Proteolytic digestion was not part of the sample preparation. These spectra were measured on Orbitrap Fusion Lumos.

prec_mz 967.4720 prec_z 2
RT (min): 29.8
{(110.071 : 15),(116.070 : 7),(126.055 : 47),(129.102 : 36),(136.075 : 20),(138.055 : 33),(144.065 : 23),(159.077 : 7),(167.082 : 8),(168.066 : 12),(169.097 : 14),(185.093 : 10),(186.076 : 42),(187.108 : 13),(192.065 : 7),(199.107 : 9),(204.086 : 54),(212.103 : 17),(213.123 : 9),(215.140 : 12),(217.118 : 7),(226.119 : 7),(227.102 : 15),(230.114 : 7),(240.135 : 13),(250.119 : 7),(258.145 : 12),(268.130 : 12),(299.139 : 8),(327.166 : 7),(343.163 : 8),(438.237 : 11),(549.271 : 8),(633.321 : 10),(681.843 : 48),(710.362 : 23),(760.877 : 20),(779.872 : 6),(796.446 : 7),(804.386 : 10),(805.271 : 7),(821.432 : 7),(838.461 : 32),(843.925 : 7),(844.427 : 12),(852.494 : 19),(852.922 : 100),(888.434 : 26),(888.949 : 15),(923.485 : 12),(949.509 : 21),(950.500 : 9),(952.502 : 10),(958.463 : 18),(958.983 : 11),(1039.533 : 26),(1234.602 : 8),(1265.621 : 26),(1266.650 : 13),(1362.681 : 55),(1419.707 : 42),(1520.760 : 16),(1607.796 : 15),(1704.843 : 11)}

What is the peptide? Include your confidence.
ASAPSTGPPESNPFRSGFK (0.99)

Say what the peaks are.
y(16)^2+ 852.922 | y(12) 1362.681 | y(12)^2+ 681.843 | y(13) 1419.707 | y(1)-H2O 129.102 | y(7) 838.461 | y(11) 1265.621 | y(9) 1039.533 | y(17)^2+ 888.434 | y(13)^2+ 710.362 | y(14)^2+ 760.877 | p-H2O^2+ 958.463 | b(3)-H2O 212.103 | y(14) 1520.760 | y(15) 1607.796 | PE internal 227.102 | AP internal 169.097 | y(16)-H2O^2+ M+1 844.427 | y(4) 438.237 | y(16) 1704.843 | y(11)^2+ 633.321 | y(8) 952.502 | PS internal 185.093 | y(15)^2+ 804.386 | PE-CO internal 199.107 | PS-H2O internal 167.082 | SAPS internal 343.163 | y(16)-H2O^2+ 843.925 | b(2) 159.077 | b(3) 230.114 | b(4) 327.166 | y(7)-NH3 821.432